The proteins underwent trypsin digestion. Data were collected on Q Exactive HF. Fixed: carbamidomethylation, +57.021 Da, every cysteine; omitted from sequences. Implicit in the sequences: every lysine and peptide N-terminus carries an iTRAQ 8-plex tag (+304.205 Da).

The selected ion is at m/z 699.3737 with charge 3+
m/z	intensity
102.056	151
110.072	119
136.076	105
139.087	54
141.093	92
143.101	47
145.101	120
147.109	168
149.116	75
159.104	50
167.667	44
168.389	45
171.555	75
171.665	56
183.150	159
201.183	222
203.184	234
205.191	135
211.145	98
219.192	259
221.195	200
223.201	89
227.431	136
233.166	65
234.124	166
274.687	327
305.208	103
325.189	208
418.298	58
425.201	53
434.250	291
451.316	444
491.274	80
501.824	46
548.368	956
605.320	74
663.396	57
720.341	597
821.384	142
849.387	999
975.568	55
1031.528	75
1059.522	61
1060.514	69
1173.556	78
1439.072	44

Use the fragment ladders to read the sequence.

For the precursor at m/z 699.3737 in charge state 3+, the neutral mass is 2095.099 Da.

The y ladder begins at 19.018 (water plus a proton) and is read from the C-terminus:
y1 451.316: +432.298 = K(+304.21)
y2 548.368: +97.052 = P
y3 663.396: +115.028 = D
Remainder from the last y ion to MH+: 1432.71 = residues left unassigned

b-ion series, N-terminus onward, starting at 1.007 (a proton):
b1 434.250: +433.243 = E with the terminal +304.21
b2 491.274: +57.024 = G
b? 605.320: +114.046 = possibly N, or G + G
b? 720.341: +115.021 = D
b? 849.387: +129.046 = E
b? 1059.522: +210.135 = a mass that would fit L/I + P
b? 1173.556: +114.034 = N

The complement of y 663.396 lies 260.16 from b 1173.556: a mass that would fit F + L/I

These steps get as far as EG{114.046}DE{210.135}N{260.16}DPK, leaving the gaps open.

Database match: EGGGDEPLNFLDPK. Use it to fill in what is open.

GG accounts for the 114.046 gap (calc. 114.043).
PL accounts for the 210.135 gap (calc. 210.137).
FL accounts for the 260.16 gap (calc. 260.152).
Calculated mass 2095.105 Da; observed 2095.099 Da.

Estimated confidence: near certain
Labelled peaks: 102.056 = imm. E; 183.150 = int PL-CO; 211.145 = int PL; 274.687 = y(2)^2; 305.208 = cleaved tag; 434.250 = b(1); 451.316 = y(1); 491.274 = b(2); 548.368 = y(2); 605.320 = b(4); 663.396 = y(3); 720.341 = b(5); 849.387 = b(6); 1031.528 = a(8); 1059.522 = b(8); 1173.556 = b(9)